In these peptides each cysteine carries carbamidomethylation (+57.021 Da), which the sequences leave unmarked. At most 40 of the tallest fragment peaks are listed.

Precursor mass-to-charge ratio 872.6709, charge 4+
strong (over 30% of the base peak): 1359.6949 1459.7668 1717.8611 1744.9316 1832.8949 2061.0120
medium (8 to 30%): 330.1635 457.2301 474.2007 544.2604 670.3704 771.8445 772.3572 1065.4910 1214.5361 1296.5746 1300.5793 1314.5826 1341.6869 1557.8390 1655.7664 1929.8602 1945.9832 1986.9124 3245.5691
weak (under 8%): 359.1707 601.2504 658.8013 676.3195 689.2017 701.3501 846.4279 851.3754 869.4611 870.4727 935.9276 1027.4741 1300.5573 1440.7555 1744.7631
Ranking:
#1 IESSSSHVAEGETLDLN[+0.9840]CVVPGQAHAQVTWHK (probable, 85%)
Modifications: deamidation on N17
Chemical formula: C149H231N43O52S
Matched intensity: 62%
Cleavages seen: 12 of 31
Species: Homo sapiens
Measured neutral mass: 3486.654 Da
Order taken from the database: I1-E2, S4-E10, G11-T13, P21-H25, A26-Q27, V28-K32
Annotation:
330.1635 b3
457.2301 internal LDLN[+0.9840]
474.2007 internal N[+0.9840]CVV
670.3704 y5
771.8445 b15(2+)
869.4611 y7
1027.4741 b10
1296.5746 b13-18
1314.5826 b13
1341.6869 y12-18
1359.6949 y12
1440.7555 y13-18
1557.8390 y14
1655.7664 b16
1717.8611 y15
1832.8949 y16
1945.9832 y17
2061.0120 y18
3245.5691 y30

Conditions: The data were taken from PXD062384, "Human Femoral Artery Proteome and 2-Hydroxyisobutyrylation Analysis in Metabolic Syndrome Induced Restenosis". Sample from Homo sapiens. The sample was digested using trypsin. Mass spectrometer used: timsTOF Pro. The software merged each recognised isotope cluster into one peak at charge 1.